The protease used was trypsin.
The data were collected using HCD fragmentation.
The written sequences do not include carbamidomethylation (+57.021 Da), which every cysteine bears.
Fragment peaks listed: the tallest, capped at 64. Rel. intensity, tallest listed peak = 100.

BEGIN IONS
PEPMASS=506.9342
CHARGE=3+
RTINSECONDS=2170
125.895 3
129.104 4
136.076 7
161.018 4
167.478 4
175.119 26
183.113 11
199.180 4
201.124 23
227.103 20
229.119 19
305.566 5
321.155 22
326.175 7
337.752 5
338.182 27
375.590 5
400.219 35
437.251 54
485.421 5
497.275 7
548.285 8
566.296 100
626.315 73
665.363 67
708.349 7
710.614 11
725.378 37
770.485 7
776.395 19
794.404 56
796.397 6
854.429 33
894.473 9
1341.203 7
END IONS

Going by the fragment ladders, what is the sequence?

From precursor m/z 506.9342 and charge 3+, the neutral mass comes to 1517.781 Da.

The y-ion series, read from the C-terminus, with a start of 19.018 (water plus a proton):
y1 175.119: +156.101 = R
y2 338.182: +163.063 = Y
y3 437.251: +99.069 = V
y4 566.296: +129.045 = E
y5 665.363: +99.067 = V
y6 794.404: +129.041 = E
From the final y ion to the full peptide (MH+): 724.38 = a stretch of undetermined residues

b series, read from the N-terminus, beginning at a proton (1.007):
b 400.219: +399.212 = a stretch of undetermined residues
b 497.275: +97.056 = P
b 626.315: +129.040 = E
b 725.378: +99.063 = V
b 854.429: +129.051 = E

The steps fix <399.212>PEVEVEVYR, where a mass stands for residues that they leave open.

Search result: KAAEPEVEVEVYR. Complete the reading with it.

KAAE accounts for the 399.212 gap (calc. 399.212).
Peptide mass: 1517.773 Da (calculated).

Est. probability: 99%
Peak labels: 566.296 -> y4 | 626.315 -> b6 | 665.363 -> y5 | 794.404 -> y6 | 437.251 -> y3 | 725.378 -> b7 | 400.219 -> b4 | 854.429 -> b8 | 338.182 -> y2 | 175.119 -> y1 | 201.124 -> internal EV-CO | 321.155 -> y2-NH3 | 227.103 -> internal EP | 776.395 -> y6-H2O | 229.119 -> internal EV | 183.113 -> b2-NH3 | 548.285 -> y4-H2O | 136.076 -> imm(Y) | 497.275 -> b5